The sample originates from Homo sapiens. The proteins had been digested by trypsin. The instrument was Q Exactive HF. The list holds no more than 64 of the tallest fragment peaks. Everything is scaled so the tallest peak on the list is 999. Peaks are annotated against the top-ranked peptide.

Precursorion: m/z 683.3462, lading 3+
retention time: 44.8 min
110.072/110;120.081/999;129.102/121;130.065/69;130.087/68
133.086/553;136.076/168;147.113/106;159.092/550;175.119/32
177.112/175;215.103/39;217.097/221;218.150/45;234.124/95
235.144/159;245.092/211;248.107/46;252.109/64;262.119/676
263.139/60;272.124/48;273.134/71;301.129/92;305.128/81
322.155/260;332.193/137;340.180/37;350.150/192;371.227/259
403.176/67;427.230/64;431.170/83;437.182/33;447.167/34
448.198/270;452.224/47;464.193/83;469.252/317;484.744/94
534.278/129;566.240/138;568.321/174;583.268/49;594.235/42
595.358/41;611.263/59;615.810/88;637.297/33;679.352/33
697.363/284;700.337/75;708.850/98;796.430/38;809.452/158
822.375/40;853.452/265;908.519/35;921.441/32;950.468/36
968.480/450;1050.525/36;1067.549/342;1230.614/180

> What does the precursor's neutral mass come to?
2047.017 Da. Working: subtract the proton mass 1.00728 from the m/z, then multiply by 3.

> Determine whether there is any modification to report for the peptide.
No, there is none to report.

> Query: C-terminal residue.
Lysine [K].

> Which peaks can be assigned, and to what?
147.11 -> y1, 218.15 -> y2, 332.19 -> y3, 469.25 -> y4, 568.32 -> y5, 697.36 -> y6, 796.43 -> y7, 853.45 -> y8, 427.23 -> y8^2+, 968.48 -> y9, 484.74 -> y9^2+, 1067.55 -> y10, 534.28 -> y10^2+, 1230.61 -> y11, 615.81 -> y11^2+, 708.85 -> y12^2+, 129.10 -> y1-H2O, 130.09 -> y1-NH3, 452.22 -> y4-NH3, 679.35 -> y6-H2O, 340.18 -> y6-H2O^2+, 950.47 -> y9-H2O, 1050.53 -> y10-NH3, 700.34 -> y12-NH3^2+, 215.10 -> int(VD), 235.14 -> int(YV-CO), 252.11 -> int(HN), 263.14 -> int(YV), 272.12 -> int(VDG), 322.16 -> int(WY-CO), 350.15 -> int(WY), 110.07 -> Imm-H, 120.08 -> Imm-F, 136.08 -> Imm-Y, 159.09 -> Imm-W

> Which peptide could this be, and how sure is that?
EVQFKWYVDGVEVHNAK
Certainty: firm
Not ruled out: n/a

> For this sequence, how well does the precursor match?
theoretical_mz=683.3461; error=+0.2 ppm.

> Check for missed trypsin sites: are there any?
n = 1; after K5.

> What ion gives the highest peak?
m/z 120.081 is assigned as Imm-F, that is, the immonium ion of phenylalanine.

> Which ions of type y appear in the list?
y1, y2, y3, y4, y5, y6, y7, y8, y9, y10, y11 and y12.